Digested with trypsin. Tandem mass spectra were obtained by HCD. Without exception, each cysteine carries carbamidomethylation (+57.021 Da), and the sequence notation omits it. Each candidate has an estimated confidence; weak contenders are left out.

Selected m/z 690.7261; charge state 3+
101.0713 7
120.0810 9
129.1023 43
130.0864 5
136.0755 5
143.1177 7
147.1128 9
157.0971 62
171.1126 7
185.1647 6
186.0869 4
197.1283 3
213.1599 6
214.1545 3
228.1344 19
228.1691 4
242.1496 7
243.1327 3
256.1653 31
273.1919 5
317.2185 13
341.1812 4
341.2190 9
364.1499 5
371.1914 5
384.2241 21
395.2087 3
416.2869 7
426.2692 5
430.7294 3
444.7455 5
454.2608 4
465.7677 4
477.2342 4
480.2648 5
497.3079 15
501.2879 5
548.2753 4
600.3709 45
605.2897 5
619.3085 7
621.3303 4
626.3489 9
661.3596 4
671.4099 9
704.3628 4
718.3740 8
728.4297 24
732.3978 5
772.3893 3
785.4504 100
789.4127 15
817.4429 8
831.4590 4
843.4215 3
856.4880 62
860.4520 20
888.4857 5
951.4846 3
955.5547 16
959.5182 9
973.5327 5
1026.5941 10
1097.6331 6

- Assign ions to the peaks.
  y(1) +K: 147.1128
y(3) +GI: 317.2185
y(4) +V: 416.2869
y(6) +PS: 600.3709
y(7) +A: 671.4099
y(8) +G: 728.4297
y(9) +G: 785.4504
y(10) +A: 856.4880
y(11) +V: 955.5547
y(12) +A: 1026.5941
y(13) +A: 1097.6331
b(1) +(+43.01)-L: 157.0971
b(2) +V: 256.1653
b(3) +Q: 384.2241
b(4) +I: 497.3079
b(5) +E: 626.3489
b(6) +Y: 789.4127
b(7) +A: 860.4520
b(8) +L: 973.5327
y(1)-17: 130.0864
b(6)-17: 772.3893
b(7)-17: 843.4215
a(1): 129.1023
a(2): 228.1691
internal-AV-28: 143.1177
internal-AV: 171.1126
internal-AGG: 186.0869
internal-QI-28: 214.1545
internal-VQ: 228.1344
internal-QI: 242.1496
internal-IE: 243.1327
internal-PSVG: 341.1812
internal-VQI: 341.2190
internal-EYA: 364.1499
internal-QIE: 371.1914
internal-IEYA: 477.2342
immonium Q: 101.0713
immonium Y: 136.0755

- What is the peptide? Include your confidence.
  (+43.01)-LVQIEYALAAVAGGAPSVGIK (99%)

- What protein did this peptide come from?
  Proteasome subunit alpha type-2 (PSMA2, P25787), residues 19 to 39.